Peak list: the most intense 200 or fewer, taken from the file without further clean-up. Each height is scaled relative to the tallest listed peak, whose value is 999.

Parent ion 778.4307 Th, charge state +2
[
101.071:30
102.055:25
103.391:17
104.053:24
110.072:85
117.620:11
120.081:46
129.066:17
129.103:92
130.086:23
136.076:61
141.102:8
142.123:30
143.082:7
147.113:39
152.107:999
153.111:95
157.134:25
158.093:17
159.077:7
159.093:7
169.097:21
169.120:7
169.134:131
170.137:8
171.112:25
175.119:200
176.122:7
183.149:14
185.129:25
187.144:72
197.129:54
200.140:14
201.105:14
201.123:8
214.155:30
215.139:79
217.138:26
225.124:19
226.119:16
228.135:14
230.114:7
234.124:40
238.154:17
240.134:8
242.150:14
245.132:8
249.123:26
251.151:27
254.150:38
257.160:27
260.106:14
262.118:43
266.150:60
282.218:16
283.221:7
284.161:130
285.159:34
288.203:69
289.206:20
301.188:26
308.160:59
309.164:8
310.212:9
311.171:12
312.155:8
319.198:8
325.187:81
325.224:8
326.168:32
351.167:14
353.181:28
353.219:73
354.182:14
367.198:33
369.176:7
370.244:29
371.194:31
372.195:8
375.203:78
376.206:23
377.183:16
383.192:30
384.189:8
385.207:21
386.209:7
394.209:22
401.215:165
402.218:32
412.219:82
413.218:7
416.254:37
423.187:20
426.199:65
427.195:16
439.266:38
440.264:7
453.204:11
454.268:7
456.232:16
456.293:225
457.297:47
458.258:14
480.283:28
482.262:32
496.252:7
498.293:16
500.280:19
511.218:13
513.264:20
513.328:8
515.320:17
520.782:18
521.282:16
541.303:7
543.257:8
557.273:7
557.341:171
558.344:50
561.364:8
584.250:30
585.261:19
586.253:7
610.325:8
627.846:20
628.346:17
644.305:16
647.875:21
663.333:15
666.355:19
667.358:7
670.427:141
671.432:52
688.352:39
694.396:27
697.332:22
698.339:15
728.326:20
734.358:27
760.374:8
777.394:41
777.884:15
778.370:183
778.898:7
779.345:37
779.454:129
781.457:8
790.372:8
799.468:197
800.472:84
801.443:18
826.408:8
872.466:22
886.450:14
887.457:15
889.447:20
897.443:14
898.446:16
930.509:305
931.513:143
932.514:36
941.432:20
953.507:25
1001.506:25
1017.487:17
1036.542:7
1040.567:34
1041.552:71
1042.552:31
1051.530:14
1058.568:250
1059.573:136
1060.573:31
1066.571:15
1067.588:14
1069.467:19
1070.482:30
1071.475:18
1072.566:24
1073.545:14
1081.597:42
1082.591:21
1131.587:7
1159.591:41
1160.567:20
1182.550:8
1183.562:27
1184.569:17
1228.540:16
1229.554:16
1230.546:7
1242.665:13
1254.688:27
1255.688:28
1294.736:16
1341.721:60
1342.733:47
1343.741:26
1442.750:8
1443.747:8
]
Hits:
1. ITSK[Crotonyl]QMEITPAIR	probable
Modifications: crotonylation on K4 | Elemental formula: C68H118N18O21S | Error: +1.9 ppm | Bonds covered: 10 of 12 | Protein match: Ribosome-associated factor Y (yfiA, P0AD51) | Position in protein: 5-17 | Taxon: Escherichia coli | Observed mass: 1554.847 Da
Peak identities: 101.071 imm. Q; 102.055 imm. E; 104.053 imm. M; 158.093 y1-NH3; 175.119 y1; 176.122 y1 iso1; 187.144 a2; 197.129 b2-H2O; 215.139 b2; 284.161 b3-H2O; 288.203 y2; 289.206 y2 iso1; 367.198 int TSK[Crotonyl]-H2O; 385.207 int TSK[Crotonyl]; 386.209 int TSK[Crotonyl] iso1; 394.209 int SK[Crotonyl]Q-H2O; 412.219 int SK[Crotonyl]Q; 439.266 y4-NH3; 456.232 int K[Crotonyl]QM; 456.293 y4; 457.297 y4 iso1; 480.283 b4-H2O; 498.293 b4; 513.264 int TSK[Crotonyl]Q; 520.782 y9-H2O++; 521.282 y9-H2O++ iso1; 543.257 int SK[Crotonyl]QM; 557.341 y5; 558.344 y5 iso1; 627.846 y10++; 628.346 y10++ iso1; 670.427 y6; 671.432 y6 iso1; 781.457 y7-H2O; 799.468 y7; 800.472 y7 iso1; 930.509 y8; 931.513 y8 iso1; 932.514 y8 iso2; 1058.568 y9; 1059.573 y9 iso1; 1060.573 y9 iso2; 1254.688 y10; 1255.688 y10 iso1; 1341.721 y11; 1342.733 y11 iso1; 1343.741 y11 iso2

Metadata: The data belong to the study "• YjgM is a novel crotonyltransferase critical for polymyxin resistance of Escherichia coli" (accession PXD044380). Sample source (organism): Escherichia coli. The study asks whether lysine crotonylation occurs in Escherichia coli and how the crotonyltransferase YjgM affects polymyxin resistance through crotonylation of PmrA. Crotonylated peptides were enriched from whole-cell protein digests and analysed by LC-MS/MS. Only one wild-type run is deposited here. Experimental condition: material: whole-cell protein; genotype: wild type; extract: crotonyl-lysine peptide enrichment. Protease: trypsin. Spectra were recorded on Q Exactive using HCD fragmentation.